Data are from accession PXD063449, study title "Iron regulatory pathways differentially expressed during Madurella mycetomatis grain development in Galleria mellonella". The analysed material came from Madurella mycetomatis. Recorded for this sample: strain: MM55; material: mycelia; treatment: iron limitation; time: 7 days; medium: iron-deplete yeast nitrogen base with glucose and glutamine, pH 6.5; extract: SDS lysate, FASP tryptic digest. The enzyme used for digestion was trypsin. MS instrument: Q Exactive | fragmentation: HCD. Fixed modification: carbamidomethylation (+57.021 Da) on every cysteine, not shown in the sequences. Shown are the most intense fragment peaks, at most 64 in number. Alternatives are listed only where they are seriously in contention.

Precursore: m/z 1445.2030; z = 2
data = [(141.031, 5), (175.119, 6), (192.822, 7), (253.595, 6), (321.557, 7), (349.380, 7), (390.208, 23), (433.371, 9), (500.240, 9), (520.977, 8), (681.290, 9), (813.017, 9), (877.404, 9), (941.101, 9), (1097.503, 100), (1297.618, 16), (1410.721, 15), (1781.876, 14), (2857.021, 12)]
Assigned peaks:
mz,ion
1097.503,y9
390.208,y3
1297.618,y11
1410.721,y12
1781.876,y16
175.119,y1
Best match: ETAESYLGGTVSNAVITVPAYFNDSQR
P(correct): 0.60
Could also be: none